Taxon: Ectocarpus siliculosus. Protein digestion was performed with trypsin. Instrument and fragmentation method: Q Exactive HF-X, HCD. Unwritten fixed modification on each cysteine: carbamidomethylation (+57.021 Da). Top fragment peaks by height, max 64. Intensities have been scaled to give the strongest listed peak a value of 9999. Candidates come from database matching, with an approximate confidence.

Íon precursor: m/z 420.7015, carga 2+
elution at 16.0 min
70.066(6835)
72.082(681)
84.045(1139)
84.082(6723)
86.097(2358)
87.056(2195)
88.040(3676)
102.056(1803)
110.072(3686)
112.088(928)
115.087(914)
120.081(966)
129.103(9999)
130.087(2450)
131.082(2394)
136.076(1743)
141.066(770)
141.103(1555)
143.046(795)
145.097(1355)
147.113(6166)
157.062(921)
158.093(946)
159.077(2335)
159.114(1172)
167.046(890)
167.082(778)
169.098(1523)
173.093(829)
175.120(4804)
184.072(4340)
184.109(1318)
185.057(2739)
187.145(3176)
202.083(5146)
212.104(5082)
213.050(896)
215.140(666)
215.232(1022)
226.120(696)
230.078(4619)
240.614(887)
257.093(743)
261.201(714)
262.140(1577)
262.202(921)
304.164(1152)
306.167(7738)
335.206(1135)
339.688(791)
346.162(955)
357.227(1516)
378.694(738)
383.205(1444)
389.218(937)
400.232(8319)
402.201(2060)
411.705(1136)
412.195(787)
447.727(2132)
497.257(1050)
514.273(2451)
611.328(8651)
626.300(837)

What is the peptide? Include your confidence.
NDPNPQR
Est. probability: 95%

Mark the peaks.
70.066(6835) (Imm-P)
72.082(681) (none)
84.045(1139) (Imm-Q-NH3)
84.082(6723) (none)
86.097(2358) (none)
87.056(2195) (a1)
88.040(3676) (Imm-D)
102.056(1803) (none)
110.072(3686) (none)
112.088(928) (Imm-R-NH3)
115.087(914) (none)
120.081(966) (none)
129.103(9999) (none)
130.087(2450) (none)
131.082(2394) (none)
136.076(1743) (none)
141.066(770) (none)
141.103(1555) (none)
143.046(795) (none)
145.097(1355) (none)
147.113(6166) (none)
157.062(921) (none)
158.093(946) (y1-NH3)
159.077(2335) (none)
159.114(1172) (none)
167.046(890) (none)
167.082(778) (none)
169.098(1523) (none)
173.093(829) (none)
175.120(4804) (y1)
184.072(4340) (none)
184.109(1318) (none)
185.057(2739) (none)
187.145(3176) (none)
202.083(5146) (a2)
212.104(5082) (none)
213.050(896) (b2-NH3)
215.140(666) (none)
215.232(1022) (none)
226.120(696) (none)
230.078(4619) (b2)
240.614(887) (none)
257.093(743) (none)
261.201(714) (none)
262.140(1577) (none)
262.202(921) (none)
304.164(1152) (none)
306.167(7738) (y5 2+)
335.206(1135) (none)
339.688(791) (none)
346.162(955) (none)
357.227(1516) (none)
378.694(738) (none)
383.205(1444) (y3-NH3)
389.218(937) (none)
400.232(8319) (y3)
402.201(2060) (none)
411.705(1136) (none)
412.195(787) (none)
447.727(2132) (none)
497.257(1050) (none)
514.273(2451) (y4)
611.328(8651) (y5)
626.300(837) (none)